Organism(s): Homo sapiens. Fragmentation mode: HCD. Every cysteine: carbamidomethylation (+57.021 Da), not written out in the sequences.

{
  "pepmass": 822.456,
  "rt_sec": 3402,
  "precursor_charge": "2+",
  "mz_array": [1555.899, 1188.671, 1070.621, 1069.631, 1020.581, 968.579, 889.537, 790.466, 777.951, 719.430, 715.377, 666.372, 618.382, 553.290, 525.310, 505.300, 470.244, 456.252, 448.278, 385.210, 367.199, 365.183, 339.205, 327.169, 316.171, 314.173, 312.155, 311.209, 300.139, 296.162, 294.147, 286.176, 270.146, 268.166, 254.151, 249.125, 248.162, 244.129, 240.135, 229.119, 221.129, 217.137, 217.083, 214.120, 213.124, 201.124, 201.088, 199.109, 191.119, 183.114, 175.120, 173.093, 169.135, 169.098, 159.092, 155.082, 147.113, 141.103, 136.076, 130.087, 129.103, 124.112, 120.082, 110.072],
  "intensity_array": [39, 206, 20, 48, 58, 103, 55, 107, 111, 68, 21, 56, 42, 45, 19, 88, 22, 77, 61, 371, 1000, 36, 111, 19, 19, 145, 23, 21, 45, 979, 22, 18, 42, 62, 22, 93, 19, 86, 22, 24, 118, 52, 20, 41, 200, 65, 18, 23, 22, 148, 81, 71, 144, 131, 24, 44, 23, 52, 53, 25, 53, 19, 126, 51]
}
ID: [Acetyl]-AVTAAPAMVATLGTVTK - 99%
Elemental formula: C72H126N18O23S
Theoretical neutral mass: 1642.8964 Da
Matched intensity: 70%
Bond coverage: 13 of 16
Source protein: Serine/threonine-protein phosphatase 6 regulatory subunit 2 (PPP6R2, O75170)
Species: Homo sapiens
Observed mass: 1642.897 Da
Stretches of unproven order: A1-V2, P6-A7, T14-V15
Interpreted peaks: 147.113 is y1, 248.162 is y2, 448.278 is y4, 505.300 is y5, 618.382 is y6, 719.430 is y7, 790.466 is y8, 889.537 is y9, 1020.581 is y10, 1188.671 is y12, 213.124 is b2, 314.173 is b3, 385.210 is b4, 129.103 is y1-18, 130.087 is y1-17, 296.162 is b3-18, 367.199 is b4-18, 286.176 is a3, 141.103 is internal AP-28, 155.082 is internal TA-18, 169.098 is internal AP, 173.093 is internal TA, 183.114 is internal VT-18, 201.124 is internal VT, 240.135 is internal AAP, 244.129 is internal TAA, 300.139 is internal PAM, 470.244 is internal PAMVA